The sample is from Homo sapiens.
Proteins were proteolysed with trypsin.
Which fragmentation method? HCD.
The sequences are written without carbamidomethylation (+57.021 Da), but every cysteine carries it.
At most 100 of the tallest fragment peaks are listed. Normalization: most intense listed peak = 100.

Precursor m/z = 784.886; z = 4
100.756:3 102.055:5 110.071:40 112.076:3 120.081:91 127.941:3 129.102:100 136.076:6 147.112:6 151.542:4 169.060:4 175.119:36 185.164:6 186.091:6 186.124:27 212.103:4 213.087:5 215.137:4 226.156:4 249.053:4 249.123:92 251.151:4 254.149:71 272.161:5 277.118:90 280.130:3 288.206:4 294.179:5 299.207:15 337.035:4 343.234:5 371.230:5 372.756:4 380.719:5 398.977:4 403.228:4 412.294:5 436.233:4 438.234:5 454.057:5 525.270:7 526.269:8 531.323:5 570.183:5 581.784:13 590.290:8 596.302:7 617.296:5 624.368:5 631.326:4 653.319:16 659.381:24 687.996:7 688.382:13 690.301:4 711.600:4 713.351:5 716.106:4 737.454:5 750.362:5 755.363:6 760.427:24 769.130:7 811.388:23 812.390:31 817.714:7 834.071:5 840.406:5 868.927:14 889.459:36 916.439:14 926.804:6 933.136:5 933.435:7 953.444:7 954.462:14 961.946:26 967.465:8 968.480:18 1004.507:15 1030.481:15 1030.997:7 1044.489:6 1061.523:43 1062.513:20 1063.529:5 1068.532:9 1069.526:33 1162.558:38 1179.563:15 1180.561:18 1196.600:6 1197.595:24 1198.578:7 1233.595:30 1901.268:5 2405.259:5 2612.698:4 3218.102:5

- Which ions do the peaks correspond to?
  - immonium E, 102.055
- immonium H, 110.071
- immonium F, 120.081
- y1, 175.119
- int GK, 186.124
- a2, 249.123
- int LH, 251.151
- y7(3+), 254.149
- b2, 277.118
- int LGK, 299.207
- y7(2+), 380.719
- y3, 403.228
- y8-18(2+), 436.233
- y4, 531.323
- y11(2+), 581.784
- y12(2+), 617.296
- y6, 659.381
- y7, 760.427
- y17(2+), 840.406
- y18(2+), 868.927
- y8, 889.459
- y27(3+), 916.439
- y19(2+), 933.435
- y20-17(2+), 953.444
- y20(2+), 961.946
- y9, 1004.507
- y21(2+), 1030.481
- y10-17, 1044.489
- y10, 1061.523
- y11, 1162.558
- b23-17(2+), 1180.561
- b10-18, 1196.600
- b10-17, 1197.595
- y12, 1233.595

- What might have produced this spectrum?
  FELGKLM[Oxidation]ELHGEGSSSGKATGDETGAKVER 0.99

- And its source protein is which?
  Small ribosomal subunit protein eS1 (RPS3A, P61247), residues 223 to 252.

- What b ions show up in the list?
  b2.

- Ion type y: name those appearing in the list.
  y1, y3, y4, y6, y7, y8, y9, y10, y11, y12, y17, y18, y19, y20, y21 and y27.